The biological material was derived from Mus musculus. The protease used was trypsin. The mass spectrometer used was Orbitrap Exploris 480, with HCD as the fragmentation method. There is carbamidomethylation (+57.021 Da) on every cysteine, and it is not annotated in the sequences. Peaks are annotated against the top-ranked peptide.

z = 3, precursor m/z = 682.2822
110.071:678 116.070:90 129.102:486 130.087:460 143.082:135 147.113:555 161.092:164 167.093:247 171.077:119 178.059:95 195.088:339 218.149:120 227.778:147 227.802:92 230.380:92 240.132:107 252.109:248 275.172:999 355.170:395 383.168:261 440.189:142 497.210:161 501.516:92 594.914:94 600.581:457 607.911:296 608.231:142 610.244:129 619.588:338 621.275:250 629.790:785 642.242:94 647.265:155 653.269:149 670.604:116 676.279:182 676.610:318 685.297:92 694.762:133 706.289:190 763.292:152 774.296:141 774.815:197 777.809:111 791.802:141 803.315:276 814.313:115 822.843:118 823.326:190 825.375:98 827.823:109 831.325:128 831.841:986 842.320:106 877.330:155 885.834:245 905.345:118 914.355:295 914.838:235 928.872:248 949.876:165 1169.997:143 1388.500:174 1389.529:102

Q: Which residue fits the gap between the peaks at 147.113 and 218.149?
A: Observed difference: 71.036. Matching residue: alanine (A). Residue mass: 71.037.

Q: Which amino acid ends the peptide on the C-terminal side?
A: Lysine (K)

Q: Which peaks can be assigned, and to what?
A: 147.11 y(1); 218.15 y(2); 275.17 y(3); 706.29 y(12)²⁺; 774.82 y(13)²⁺; 803.32 y(14)²⁺; 831.84 y(15)²⁺; 600.58 y(16)³⁺; 928.87 y(17)²⁺; 619.59 y(17)³⁺; 653.27 y(18)³⁺; 383.17 b(4); 440.19 b(5); 497.21 b(6); 777.81 b(14)²⁺; 885.83 b(16)²⁺; 914.36 b(17)²⁺; 949.88 b(18)²⁺; 129.10 y(1)-H2O; 130.09 y(1)-NH3; 822.84 y(15)-H2O²⁺; 823.33 y(15)-NH3²⁺; 171.08 b(2)-H2O; 877.33 b(9)-H2O; 905.35 b(17)-H2O²⁺; 161.09 a(2); 355.17 a(4); 676.28 prec-H2O³⁺; 676.61 prec-NH3³⁺; 167.09 int. GH-CO; 195.09 int. GH; 252.11 int. GHG; 110.07 imm H

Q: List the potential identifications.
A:
1) STGHGGHCTNCRDNTDGAK, probability 99%